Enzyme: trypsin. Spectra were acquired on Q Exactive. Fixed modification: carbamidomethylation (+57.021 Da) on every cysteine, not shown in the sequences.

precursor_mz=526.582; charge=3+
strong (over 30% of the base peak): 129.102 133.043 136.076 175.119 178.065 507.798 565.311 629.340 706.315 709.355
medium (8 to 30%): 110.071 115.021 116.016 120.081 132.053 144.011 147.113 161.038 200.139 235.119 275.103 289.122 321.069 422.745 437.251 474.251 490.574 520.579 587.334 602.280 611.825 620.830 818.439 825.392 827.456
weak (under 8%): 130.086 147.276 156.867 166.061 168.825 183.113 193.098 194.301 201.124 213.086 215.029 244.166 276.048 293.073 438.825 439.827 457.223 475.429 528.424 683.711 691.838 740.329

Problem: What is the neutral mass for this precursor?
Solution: Computed: 1576.724 Da. Method: (m/z − 1.00728) × 3.

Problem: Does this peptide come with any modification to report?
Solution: No, nothing to report.

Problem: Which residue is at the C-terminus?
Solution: R = arginine.

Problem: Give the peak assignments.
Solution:
  175.119 y1+ +R
  474.251 y4+ +PMA
  587.334 y5+ +L
  422.745 y7++ +TR
  507.798 y9++ +GL
  565.311 y10++ +D
  629.340 y11++ +Q
  709.355 y12++ +C
  321.069 b2+ +CC
  457.223 y4-NH3+
  827.456 y7-NH3+
  620.830 y11-NH3++
  133.043 a1+
  293.073 a2+
  520.579 parent-H2O+++

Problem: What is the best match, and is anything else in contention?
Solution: CCQDGLTRLPMAR - 0.99

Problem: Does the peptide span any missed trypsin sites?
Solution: 1 altogether: after R8.

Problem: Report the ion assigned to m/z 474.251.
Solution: m/z 474.251 represents y4+, namely the last 4 residues (PMAR), charge 1+.

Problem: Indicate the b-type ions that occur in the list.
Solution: b2.

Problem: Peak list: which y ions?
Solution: y1, y4, y5, y7, y9, y10, y11 and y12.